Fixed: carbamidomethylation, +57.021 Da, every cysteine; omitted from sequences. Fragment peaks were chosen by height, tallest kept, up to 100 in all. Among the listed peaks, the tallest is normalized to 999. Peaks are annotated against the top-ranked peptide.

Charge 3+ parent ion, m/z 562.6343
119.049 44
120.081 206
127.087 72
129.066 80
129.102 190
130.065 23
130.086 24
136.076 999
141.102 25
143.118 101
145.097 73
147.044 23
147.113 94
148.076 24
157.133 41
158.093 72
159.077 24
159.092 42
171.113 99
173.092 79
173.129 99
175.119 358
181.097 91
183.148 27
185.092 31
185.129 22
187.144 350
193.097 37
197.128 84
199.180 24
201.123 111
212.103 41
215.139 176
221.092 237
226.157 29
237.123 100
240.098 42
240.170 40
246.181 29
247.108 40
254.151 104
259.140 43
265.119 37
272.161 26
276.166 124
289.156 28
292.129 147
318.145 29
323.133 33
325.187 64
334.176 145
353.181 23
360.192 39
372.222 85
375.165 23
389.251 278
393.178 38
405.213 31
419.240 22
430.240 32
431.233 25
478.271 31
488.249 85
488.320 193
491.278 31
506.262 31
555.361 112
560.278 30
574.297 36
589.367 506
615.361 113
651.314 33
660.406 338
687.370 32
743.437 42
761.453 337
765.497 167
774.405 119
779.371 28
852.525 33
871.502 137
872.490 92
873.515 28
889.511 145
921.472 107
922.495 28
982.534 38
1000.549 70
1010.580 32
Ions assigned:
immonium Y	136.076
int(GL-CO)	143.118
int(AT-CO)	145.097
int(LA-CO)	157.133
y1-NH3	158.093
int(GL)	171.113
int(AT)	173.092
int(TV-CO)	173.129
y1	175.119
int(LA)	185.129
int(LT-CO)	187.144
a2	193.097
int(LT-H2O)	197.128
int(TV)	201.123
int(LT)	215.139
b2	221.092
int(TY-CO)	237.123
int(TY-H2O)	247.108
int(ATV-H2O)	254.151
y2-NH3	259.140
int(TY)	265.119
int(ATV)	272.161
y2	276.166
int(YQ)	292.129
b3	334.176
y3-NH3	372.222
int(TYQ-H2O)	375.165
y3	389.251
int(TYQ)	393.178
b4	405.213
b5-H2O	488.249
y4	488.320
b5	506.262
y5	589.367
b6-H2O	651.314
y6	660.406
y7-H2O	743.437
y7	761.453
b7-H2O	779.371
y8-H2O	871.502
y8-NH3	872.490
y8	889.511
y9-NH3	1000.549
Potential peptides:
1) YGLATYQQTATVLTR - confident, 99%
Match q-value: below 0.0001

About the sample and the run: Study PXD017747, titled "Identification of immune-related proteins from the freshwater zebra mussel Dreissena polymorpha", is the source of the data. Organism of origin: Dreissena polymorpha. Digestion: trypsin. Instrument | Q Exactive HF.